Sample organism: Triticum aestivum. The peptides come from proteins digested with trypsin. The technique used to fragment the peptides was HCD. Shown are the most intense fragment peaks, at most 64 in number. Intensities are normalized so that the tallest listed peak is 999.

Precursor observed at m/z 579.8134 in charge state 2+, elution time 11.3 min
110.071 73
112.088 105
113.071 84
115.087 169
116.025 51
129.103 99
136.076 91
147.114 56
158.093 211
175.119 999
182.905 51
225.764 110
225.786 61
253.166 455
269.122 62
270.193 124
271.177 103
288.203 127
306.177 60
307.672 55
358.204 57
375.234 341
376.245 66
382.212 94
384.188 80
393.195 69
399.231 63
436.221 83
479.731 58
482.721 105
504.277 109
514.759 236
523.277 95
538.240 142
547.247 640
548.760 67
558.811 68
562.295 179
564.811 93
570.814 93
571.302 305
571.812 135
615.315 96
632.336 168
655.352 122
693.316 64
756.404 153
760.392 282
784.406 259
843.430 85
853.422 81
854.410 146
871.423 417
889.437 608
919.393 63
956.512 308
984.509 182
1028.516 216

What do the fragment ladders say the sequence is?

The precursor at m/z 579.8134 with charge 2+ has a neutral mass of 1157.612 Da.

Starting from water plus a proton (19.018), the y series reads from the C-terminus:
y1 175.119: +156.101 = R
y2 288.203: +113.084 = L/I
y3 375.234: +87.031 = S
y4 504.277: +129.043 = E
y5 632.336: +128.059 = Q
y6 760.392: +128.056 = Q
y7 889.437: +129.045 = E
The last y ion falls 269.18 short of MH+, which corresponds to possibly L/I + R

Start at 1.007 (a proton) and follow the b series from the N-terminus:
b2 270.193: +269.186 = possibly L/I + R
b3 399.231: +129.038 = E
b5 655.352: +256.121 = a mass that would fit Q + Q
b6 784.406: +129.054 = E
b7 871.423: +87.017 = S
b8 984.509: +113.086 = L/I
Step from the last b ion to MH+ less water: 156.10 = R

From these steps alone: <269.186>EQQESLR. L = Leu or Ile.

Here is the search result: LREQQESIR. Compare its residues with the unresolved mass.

- LR: calculated 269.185, observed 269.186
Whole peptide: calculated 1157.615 Da, measured 1157.612.

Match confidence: near certain
Explained peaks: y1+ (175.119), y2+ (288.203), y3+ (375.234), y4+ (504.277), y5+ (632.336), y6+ (760.392), y7+ (889.437), y8++ (523.277), b2+ (270.193), b3+ (399.231), b5+ (655.352), b6+ (784.406), b7+ (871.423), b7++ (436.221), b8+ (984.509), y1-NH3+ (158.093), y2-NH3+ (271.177), y3-NH3+ (358.204), y5-NH3+ (615.315), y8-NH3+ (1028.516), y8-NH3++ (514.759), b2-NH3+ (253.166), b3-NH3+ (382.212), b6-NH3++ (384.188), b7-H2O+ (853.422), b7-NH3+ (854.410), a6+ (756.404), a7+ (843.430), a8+ (956.512), precursor-H2O++ (570.814), precursor-NH3++ (571.302), immonium R-NH3 (112.088)